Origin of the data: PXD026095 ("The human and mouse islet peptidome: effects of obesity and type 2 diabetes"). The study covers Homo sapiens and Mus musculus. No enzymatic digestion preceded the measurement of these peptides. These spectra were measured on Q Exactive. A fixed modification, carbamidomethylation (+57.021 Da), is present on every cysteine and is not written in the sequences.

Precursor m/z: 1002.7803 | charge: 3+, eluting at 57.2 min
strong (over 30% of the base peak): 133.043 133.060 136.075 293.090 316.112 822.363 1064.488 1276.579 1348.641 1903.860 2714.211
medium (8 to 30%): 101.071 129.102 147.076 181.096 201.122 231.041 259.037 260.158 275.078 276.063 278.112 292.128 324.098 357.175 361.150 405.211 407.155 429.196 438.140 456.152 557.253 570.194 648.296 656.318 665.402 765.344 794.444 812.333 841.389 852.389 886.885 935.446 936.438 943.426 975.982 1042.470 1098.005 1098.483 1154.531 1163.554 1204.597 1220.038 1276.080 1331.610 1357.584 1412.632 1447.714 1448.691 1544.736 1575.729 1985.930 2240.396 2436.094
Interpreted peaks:
mz,ion
101.07,Q immonium
133.04,C(cam) immonium
133.06,y1
136.08,Y immonium
201.12,internal SI
275.08,y2-H2O
276.06,y2-NH3
278.11,internal NY
292.13,internal YQ
293.09,y2
324.10,internal YC
357.18,internal VEQ
361.15,internal SIC
405.21,internal LYQ
407.16,internal ENY
438.14,y3-H2O
456.15,y3
570.19,y4
665.40,b6
794.44,b7
812.33,y6
852.39,b14 2+
886.89,b15-H2O 2+
943.43,b16-H2O 2+
1098.01,b18 2+
1154.53,b19 2+
1276.08,b21 2+
1412.63,b12-H2O
1903.86,b16
2714.21,b22
Best hit: [Gln->pyro-Glu]-QKRGIVEQCCTSICSLYQLENYCN (0.90)
Elemental formula: C124H196N36O43S4; Calculated mass: 3005.3140 Da; Mass error: +1.7 ppm; Share of listed intensity explained: 50%; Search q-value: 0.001; Source protein: Insulin (INS, P01308); Protein's organism: Homo sapiens; Measured neutral mass: 3005.319 Da